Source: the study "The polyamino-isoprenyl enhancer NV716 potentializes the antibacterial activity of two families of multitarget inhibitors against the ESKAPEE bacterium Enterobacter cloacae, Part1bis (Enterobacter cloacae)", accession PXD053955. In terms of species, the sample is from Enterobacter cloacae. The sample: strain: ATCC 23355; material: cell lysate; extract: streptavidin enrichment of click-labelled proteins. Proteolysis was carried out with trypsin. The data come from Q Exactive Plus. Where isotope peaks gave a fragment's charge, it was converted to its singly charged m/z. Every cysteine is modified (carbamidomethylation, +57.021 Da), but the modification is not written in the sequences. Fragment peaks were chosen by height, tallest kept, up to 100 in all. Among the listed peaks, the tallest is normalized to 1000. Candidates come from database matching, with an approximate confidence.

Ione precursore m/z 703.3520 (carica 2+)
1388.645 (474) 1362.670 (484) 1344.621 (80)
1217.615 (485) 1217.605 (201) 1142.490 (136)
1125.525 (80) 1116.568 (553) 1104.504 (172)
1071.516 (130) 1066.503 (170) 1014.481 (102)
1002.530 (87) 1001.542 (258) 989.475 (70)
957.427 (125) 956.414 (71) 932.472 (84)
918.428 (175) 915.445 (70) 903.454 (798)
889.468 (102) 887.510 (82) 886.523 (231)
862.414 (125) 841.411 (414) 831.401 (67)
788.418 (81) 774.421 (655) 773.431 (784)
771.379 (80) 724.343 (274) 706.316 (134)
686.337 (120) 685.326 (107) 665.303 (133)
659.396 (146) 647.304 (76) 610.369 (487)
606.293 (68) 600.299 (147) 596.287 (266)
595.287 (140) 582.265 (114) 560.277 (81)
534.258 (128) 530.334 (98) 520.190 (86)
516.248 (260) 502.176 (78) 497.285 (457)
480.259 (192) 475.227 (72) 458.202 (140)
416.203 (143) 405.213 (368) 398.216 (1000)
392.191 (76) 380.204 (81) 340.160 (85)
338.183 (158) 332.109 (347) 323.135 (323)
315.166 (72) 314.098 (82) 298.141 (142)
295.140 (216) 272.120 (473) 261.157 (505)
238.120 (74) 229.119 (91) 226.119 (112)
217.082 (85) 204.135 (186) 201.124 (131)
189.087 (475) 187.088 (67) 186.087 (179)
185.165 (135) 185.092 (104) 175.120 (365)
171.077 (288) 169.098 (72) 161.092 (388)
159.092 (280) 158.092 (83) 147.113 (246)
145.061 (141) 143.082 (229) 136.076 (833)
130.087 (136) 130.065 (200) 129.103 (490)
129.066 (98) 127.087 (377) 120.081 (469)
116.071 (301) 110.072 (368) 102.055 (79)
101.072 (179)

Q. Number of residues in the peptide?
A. 13 residues in total.

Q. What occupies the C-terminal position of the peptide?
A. Lysine, symbol K.

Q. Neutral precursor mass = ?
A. 1404.689 Da, calculated as (m/z − 1.00728) × 2.

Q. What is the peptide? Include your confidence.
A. STTDDLYLVHGGK [99%]

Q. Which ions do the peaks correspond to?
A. immonium H at 110.072, y1-H2O at 129.103, y1-NH3 at 130.087, immonium Y at 136.076, y1 at 147.113, a2 at 161.092, b2-H2O at 171.077, b2 at 189.087, y2 at 204.135, y3 at 261.157, int TDD-H2O at 314.098, int TDD at 332.109, y4-H2O at 380.204, y4 at 398.216, y5-NH3 at 480.259, y5 at 497.285, b5-H2O at 502.176, b5 at 520.190, y6 at 610.369, y7 at 773.431, y8 at 886.523, y9 at 1001.542, y10 at 1116.568, y11 at 1217.615

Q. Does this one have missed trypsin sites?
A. None.

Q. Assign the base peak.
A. It is y4 at m/z 398.216: the last 4 residues (HGGK), charge 1+.

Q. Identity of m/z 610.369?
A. The peak at m/z 610.369 is y6: the last 6 residues (LVHGGK), charge 1+.